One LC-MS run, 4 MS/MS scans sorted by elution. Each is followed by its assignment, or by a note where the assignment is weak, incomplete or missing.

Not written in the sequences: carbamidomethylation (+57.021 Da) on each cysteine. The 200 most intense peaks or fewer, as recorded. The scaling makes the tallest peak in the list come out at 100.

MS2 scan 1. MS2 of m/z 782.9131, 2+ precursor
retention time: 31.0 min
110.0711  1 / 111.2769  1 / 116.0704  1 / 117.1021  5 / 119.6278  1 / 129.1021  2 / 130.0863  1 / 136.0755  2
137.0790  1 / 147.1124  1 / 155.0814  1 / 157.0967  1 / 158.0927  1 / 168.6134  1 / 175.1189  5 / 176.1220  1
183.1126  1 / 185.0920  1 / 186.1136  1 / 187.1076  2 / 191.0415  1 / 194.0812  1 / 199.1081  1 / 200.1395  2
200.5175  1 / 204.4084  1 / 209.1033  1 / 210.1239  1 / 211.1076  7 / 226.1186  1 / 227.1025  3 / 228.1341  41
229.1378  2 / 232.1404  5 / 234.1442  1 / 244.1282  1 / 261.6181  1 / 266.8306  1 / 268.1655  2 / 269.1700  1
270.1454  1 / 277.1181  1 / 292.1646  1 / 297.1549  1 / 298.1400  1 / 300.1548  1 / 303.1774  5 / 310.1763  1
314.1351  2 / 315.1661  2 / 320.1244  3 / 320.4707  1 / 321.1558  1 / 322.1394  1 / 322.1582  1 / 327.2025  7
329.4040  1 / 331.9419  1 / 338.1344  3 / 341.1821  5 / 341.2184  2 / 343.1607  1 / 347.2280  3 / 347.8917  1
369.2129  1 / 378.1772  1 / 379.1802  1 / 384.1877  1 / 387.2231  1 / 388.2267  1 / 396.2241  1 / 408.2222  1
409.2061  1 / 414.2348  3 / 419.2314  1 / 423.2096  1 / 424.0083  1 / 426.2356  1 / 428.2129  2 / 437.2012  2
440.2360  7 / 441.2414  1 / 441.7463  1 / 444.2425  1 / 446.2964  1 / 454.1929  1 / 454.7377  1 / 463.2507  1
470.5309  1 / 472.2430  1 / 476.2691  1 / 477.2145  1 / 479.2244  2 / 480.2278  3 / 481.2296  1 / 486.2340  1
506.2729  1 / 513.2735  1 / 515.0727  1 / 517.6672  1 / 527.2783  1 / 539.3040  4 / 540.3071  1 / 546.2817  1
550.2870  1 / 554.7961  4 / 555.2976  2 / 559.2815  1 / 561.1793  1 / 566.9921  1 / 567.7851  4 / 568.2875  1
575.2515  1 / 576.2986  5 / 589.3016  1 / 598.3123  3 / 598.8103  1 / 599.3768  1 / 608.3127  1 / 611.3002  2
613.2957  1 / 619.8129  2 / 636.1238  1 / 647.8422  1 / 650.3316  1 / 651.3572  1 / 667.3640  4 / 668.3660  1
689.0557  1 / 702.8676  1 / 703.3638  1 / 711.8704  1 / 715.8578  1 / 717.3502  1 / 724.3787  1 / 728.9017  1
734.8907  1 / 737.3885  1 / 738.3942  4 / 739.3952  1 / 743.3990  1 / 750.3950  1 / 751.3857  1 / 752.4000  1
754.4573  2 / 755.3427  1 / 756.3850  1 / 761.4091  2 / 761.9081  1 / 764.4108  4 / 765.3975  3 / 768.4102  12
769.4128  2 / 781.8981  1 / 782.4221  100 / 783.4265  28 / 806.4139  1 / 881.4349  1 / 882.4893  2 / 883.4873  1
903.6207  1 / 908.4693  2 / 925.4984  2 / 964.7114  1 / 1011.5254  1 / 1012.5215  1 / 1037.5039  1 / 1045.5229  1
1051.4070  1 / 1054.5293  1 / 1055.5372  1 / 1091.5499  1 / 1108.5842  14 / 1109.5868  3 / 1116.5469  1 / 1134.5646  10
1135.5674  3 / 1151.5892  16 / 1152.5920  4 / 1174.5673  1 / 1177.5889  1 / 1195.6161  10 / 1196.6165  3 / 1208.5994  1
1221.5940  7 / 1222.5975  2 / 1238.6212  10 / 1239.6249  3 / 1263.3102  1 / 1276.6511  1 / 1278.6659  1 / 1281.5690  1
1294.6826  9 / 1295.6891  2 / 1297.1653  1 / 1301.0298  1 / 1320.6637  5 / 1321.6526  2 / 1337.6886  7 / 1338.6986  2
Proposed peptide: VQVSPER(cit)TQVHAGR
Assignment confidence: confident, 99%
Error: -0.1 ppm
Annotation: b(2) (228.1341) | y(10) (1151.5892) | y(7) (768.4102) | y(11) (1238.6212) | y(10)-NH3 (1134.5646) | y(11)-NH3 (1221.5940) | b(2)-NH3 (211.1076) | y(4) (440.2360) | y(12) (1337.6886) | b(3) (327.2025) | y(3) (303.1774) | y(12)-NH3 (1320.6637) | y(2) (232.1404) | y(1) (175.1189) | y(10)++ (576.2986) | y(10) isotope (1152.5920) | y(10)-NH3++ (567.7851) | y(5) (539.3040) | y(6) (667.3640) | b(4) (414.2348) | y(11) isotope (1239.6249) | y(10)-NH3 isotope (1135.5674) | int PE (227.1025) | a(2) (200.1395) | int QVS (315.1661) | y(8) (925.4984) | y(12) isotope (1338.6986) | y(11)-NH3 isotope (1222.5975) | y(8)-NH3 (908.4693) | y(11)++ (619.8129) | int SPE (314.1351) | y(7) isotope (769.4128) | y(11)-NH3++ (611.3002) | b(2) isotope (229.1378) | int VS (187.1076) | y(9) (1054.5293) | int QVS-H2O (297.1549) | int PER(cit) (384.1877) | y(1) isotope (176.1220) | y(7)-H2O (750.3950) | int SP-CO (157.0967) | int PE-CO (199.1081) | b(4)-H2O (396.2241) | H immonium (110.0711) | y(1)-NH3 (158.0927) | y(9)-NH3 (1037.5039) | y(8)++ (463.2507) | b(8)-NH3 (881.4349) | y(4)-NH3 (423.2096) | y(7)-NH3 (751.3857) | y(8)-NH3++ (454.7377) | int PER(cit)TQ (613.2957) | y(10)-NH3++ isotope (568.2875) | y(6)-NH3 (650.3316) | y(6) isotope (668.3660) | y(5) isotope (540.3071) | int SP (185.0920) | b(2)-H2O (210.1239) | int HA (209.1033) | y(4) isotope (441.2414) | b(3)-NH3 (310.1763) | y(13)-H2O++ (724.3787) | y(9) isotope (1055.5372)

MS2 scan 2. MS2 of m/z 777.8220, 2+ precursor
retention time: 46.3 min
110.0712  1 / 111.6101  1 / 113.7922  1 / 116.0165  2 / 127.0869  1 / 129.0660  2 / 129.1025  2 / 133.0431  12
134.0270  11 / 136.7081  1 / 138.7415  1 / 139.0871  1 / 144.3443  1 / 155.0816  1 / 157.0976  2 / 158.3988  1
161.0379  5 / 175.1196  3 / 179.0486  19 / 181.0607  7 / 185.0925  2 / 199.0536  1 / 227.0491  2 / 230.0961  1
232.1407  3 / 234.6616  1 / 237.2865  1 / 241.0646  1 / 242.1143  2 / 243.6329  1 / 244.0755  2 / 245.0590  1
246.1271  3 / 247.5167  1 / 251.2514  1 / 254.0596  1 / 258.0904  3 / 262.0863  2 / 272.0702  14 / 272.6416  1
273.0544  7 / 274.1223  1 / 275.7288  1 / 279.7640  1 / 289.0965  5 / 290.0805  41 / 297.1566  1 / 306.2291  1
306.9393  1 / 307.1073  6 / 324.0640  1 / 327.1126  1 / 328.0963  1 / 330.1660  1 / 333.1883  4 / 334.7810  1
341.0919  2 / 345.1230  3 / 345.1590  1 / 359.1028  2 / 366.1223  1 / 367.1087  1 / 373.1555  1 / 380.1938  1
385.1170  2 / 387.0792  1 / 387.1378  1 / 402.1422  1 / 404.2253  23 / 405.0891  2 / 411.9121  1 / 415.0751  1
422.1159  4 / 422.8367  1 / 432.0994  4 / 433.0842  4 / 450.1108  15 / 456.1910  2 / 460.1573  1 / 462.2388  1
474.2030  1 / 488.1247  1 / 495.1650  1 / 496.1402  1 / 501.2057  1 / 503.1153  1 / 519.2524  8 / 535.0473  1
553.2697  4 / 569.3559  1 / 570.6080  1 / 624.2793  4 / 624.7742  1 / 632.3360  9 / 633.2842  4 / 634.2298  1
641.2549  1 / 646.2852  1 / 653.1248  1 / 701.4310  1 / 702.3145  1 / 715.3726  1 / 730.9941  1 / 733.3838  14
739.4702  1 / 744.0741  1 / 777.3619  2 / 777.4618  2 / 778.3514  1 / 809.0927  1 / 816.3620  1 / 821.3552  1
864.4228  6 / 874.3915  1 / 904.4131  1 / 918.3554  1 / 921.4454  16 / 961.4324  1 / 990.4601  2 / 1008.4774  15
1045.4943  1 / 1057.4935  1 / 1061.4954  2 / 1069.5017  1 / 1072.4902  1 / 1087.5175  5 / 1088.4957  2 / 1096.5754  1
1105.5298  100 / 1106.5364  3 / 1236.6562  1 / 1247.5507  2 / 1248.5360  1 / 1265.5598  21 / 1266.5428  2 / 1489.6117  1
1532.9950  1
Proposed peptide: CQ(deam)CPSGMTLDATGR
Assignment confidence: confident, 99%
Error: +1.4 ppm
Annotation: y(11) (1105.5298) | b(2) (290.0805) | y(4) (404.2253) | y(12) (1265.5598) | y(9) (921.4454) | y(10) (1008.4774) | b(3) (450.1108) | b(2)-H2O (272.0702) | y(7) (733.3838) | a(1) (133.0431) | y(6) (632.3360) | y(5) (519.2524) | b(2)-NH3 (273.0544) | y(8) (864.4228) | y(11)-H2O (1087.5175) | y(11)++ (553.2697) | a(3) (422.1159) | y(3) (333.1883) | y(12)-H2O++ (624.2793) | y(12)++ (633.2842) | b(3)-NH3 (433.0842) | b(3)-H2O (432.0994) | y(1) (175.1196) | y(11) isotope (1106.5364) | y(2) (232.1407) | int CP (258.0904) | int CPS (345.1230) | a(2) (262.0863) | int PS (185.0925) | y(11)-NH3 (1088.4957) | int PSG (242.1143) | y(10)-H2O (990.4601) | y(12)-H2O (1247.5507) | int PS-CO (157.0976) | int CPSG (402.1422) | int PSGMT (474.2030) | int PSGM (373.1555) | int CP-CO (230.0961) | int CPS-H2O (327.1126) | y(7)-H2O (715.3726) | y(12)-NH3 (1248.5360) | int TLD (330.1660) | y(9)-NH3 (904.4131)

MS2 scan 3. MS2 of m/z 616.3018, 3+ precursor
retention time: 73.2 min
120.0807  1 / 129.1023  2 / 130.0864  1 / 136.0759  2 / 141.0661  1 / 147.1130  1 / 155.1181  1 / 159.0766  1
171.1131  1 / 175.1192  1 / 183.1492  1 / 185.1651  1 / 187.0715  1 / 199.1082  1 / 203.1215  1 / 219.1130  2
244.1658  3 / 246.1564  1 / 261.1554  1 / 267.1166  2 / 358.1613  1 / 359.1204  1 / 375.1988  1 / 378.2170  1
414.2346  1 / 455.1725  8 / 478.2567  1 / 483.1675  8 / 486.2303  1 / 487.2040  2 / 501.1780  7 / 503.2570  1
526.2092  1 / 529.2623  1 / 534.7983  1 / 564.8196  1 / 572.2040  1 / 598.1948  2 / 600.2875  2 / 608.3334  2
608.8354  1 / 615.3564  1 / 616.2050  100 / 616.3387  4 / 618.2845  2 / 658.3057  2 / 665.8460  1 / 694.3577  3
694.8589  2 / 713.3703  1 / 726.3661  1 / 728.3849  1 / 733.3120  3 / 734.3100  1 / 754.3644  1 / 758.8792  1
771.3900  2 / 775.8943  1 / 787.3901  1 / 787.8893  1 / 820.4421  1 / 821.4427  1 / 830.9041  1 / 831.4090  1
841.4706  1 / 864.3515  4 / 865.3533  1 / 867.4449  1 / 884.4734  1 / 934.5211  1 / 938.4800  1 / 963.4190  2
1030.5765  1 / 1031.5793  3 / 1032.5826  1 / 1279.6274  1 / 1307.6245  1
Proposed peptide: (carb)-KLEDEILVMDDQNNK
Assignment confidence: probable, 95%
Error: +3.1 ppm
Annotation: y(7) (864.3515) | y(6) (733.3120) | b(6) (771.3900) | y(1)-H2O (129.1023) | int LEDE (487.2040) | y(5) (618.2845) | b(5) (658.3057) | y(8) (963.4190) | y(1) (147.1130) | y(4)-NH3 (486.2303) | y(3) (375.1988) | y(4) (503.2570) | b(7) (884.4734) | y(2) (261.1554) | b(6)-NH3 (754.3644) | y(7) isotope (865.3533) | b(3) (414.2346) | y(1)-NH3 (130.0864) | b(7)-NH3 (867.4449) | y(6) isotope (734.3100) | int DDQ (359.1204) | b(4) (529.2623) | b(3)-NH3++ (199.1082) | int LED (358.1613)

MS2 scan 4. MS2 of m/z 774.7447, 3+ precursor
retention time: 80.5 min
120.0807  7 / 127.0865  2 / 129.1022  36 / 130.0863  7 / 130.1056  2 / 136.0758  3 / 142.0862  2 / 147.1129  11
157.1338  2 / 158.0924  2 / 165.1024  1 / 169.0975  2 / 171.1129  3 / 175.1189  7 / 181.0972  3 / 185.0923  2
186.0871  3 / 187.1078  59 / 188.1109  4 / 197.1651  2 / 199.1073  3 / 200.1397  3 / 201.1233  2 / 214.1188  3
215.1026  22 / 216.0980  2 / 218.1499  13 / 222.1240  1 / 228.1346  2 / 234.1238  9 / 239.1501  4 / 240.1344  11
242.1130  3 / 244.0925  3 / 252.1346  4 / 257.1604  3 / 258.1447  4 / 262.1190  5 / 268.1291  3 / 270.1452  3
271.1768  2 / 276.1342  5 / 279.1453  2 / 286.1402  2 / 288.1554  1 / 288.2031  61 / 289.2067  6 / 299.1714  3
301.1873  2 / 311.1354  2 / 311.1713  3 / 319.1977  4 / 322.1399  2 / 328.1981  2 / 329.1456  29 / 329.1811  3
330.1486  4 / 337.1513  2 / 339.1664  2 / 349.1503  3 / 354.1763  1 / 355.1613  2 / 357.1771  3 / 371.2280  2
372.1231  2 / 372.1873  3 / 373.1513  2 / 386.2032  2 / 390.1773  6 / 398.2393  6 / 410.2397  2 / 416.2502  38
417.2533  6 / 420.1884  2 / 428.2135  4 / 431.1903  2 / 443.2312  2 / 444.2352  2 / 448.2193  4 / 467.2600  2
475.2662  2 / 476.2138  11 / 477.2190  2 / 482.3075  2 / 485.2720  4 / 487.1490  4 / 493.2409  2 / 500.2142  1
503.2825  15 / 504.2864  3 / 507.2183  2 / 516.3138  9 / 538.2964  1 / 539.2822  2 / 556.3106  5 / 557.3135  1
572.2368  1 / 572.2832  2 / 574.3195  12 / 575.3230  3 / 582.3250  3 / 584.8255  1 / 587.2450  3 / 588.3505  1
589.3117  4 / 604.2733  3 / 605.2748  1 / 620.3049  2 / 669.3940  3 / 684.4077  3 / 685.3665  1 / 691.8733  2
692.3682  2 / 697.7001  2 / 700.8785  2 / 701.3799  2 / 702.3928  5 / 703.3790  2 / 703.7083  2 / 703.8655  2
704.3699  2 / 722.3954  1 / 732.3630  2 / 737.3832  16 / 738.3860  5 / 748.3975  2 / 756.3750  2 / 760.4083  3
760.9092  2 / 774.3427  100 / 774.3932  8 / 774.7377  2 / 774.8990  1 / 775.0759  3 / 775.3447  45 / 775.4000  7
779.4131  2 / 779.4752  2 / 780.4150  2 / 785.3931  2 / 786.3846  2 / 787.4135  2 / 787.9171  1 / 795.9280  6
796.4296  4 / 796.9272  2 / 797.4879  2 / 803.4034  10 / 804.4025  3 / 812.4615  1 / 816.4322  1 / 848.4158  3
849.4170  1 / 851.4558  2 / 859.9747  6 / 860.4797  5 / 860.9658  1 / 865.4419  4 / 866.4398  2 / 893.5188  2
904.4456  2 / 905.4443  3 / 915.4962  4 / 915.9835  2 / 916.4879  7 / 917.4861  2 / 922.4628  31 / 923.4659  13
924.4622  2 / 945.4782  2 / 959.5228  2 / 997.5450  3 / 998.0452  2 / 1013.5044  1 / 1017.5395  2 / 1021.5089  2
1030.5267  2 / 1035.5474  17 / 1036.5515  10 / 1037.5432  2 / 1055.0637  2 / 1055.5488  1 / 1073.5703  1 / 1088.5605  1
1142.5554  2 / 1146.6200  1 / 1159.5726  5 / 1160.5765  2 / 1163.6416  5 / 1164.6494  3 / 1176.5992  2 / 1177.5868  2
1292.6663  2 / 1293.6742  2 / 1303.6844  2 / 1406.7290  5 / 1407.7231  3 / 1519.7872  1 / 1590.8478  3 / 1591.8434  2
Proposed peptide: N(deam)VNFQKAINEKLGQYASPTAK
Assignment confidence: possible, 55%
Runners-up: NVN(deam)FQKAINEKLGQYASPTAK - possible, 40%
Annotation for the leading candidate: a(2) (187.1078) | y(4) (416.2502) | y(1)-H2O (129.1022) | y(9) (922.4628) | b(3) (329.1456) | b(2) (215.1026) | y(10) (1035.5474) | y(7) (737.3832) | y(5) (503.2825) | y(9) isotope (923.4659) | y(2) (218.1499) | y(6) (574.3195) | y(1) (147.1129) | int EK-H2O (240.1344) | b(4) (476.2138) | y(10) isotope (1036.5515) | b(7) (803.4034) | int NF-CO (234.1238) | F immonium (120.0807) | b(8) (916.4879) | y(1)-NH3 (130.0863) | y(4) isotope (417.2533) | y(15)++ (795.9280) | int NFQ (390.1773) | y(4)-H2O (398.2393) | y(16)++ (859.9747) | y(6)-H2O (556.3106) | y(11) (1163.6416) | int FQ (276.1342) | y(16)++ isotope (860.4797) | y(13) (1406.7290) | int NF (262.1190) | y(7) isotope (738.3860) | b(10) (1159.5726) | y(5)-H2O (485.2720) | b(3) isotope (330.1486) | int EK (258.1447) | y(15)++ isotope (796.4296) | a(4) (448.2193) | a(2) isotope (188.1109) | int PTA-H2O (252.1346) | y(8) (865.4419) | y(3) (319.1977) | y(17)-NH3++ (915.4962) | int AINE (428.2135) | int NE (244.0925) | b(5) (604.2733) | int INE (357.1771) | parent+++ isotope (775.0759) | int PT (199.1073) | int AIN (299.1714) | int QK (257.1604) | y(13) isotope (1407.7231) | int GQY (349.1503) | y(5) isotope (504.2864) | int GQ (186.0871) | y(11)++ (582.3250) | y(8)-NH3 (848.4158) | int VN (214.1188) | y(14)++ (760.4083) | y(15) (1590.8478) | y(18)++ (997.5450) | Y immonium (136.0758) | y(2)-H2O (200.1397) | int SPT-H2O (268.1291) | int PT-H2O (181.0972) | y(11) isotope (1164.6494) | int LG (171.1129) | int NEK (372.1873) | int PTA (270.1452) | b(7) isotope (804.4025) | b(5)-NH3 (587.2450) | y(9)-NH3 (905.4443) | y(6) isotope (575.3230) | b(10)-NH3 (1142.5554) | b(7)-NH3 (786.3846) | int YAS (322.1399) | y(10)-H2O (1017.5395) | y(9) 2nd isotope (924.4622) | int FQKA (475.2662) | b(3)-H2O (311.1354) | b(4) isotope (477.2190) | y(14)++ isotope (760.9092) | b(10) isotope (1160.5765) | y(2)-NH3 (201.1233) | y(18)++ isotope (998.0452) | y(13)++ (703.8655) | y(9)-H2O (904.4456) | int IN (228.1346) | parent+++ (774.7377) | y(8) isotope (866.4398) | int SPT (286.1402) | int INE-H2O (339.1664) | int QKA (328.1981) | y(1)-H2O isotope (130.1056) | b(12)++ isotope (701.3799) | b(12)-NH3++ (692.3682) | b(8) isotope (917.4861) | y(19)+++ (703.3790) | y(19)+++ isotope (703.7083) | b(12)-H2O++ (691.8733) | b(17)-NH3++ (945.4782) | b(12)++ (700.8785) | y(15)-NH3++ (787.4135) | y(16)-NH3++ (851.4558) | int GQ-CO (158.0924) | a(6) (704.3699) | int NE-CO (216.0980) | y(3)-H2O (301.1873) | int GQYA (420.1884) | b(6) (732.3630) | b(9) (1030.5267) | y(15)++ 2nd isotope (796.9272) | int EKL (371.2280) | b(7)-H2O (785.3931) | y(15) isotope (1591.8434) | int SP (185.0923) | y(8)-NH3 isotope (849.4170) | y(11)-NH3 (1146.6200) | y(6)-H2O isotope (557.3135) | b(5) isotope (605.2748) | b(9)-NH3 (1013.5044) | b(20)++ (1088.5605) | int NEK-H2O (354.1763) | y(15)-NH3++ isotope (787.9171)

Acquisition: The sample comes from Homo sapiens. The sample: clinical group: histologically normal; time: adult; material: gallbladder; extract: basic reversed-phase peptide fractionation; method: basic reversed-phase fractionation, LTQ Orbitrap Elite; fraction: 21. Enzyme used for proteolysis: trypsin. Fragmentation by HCD.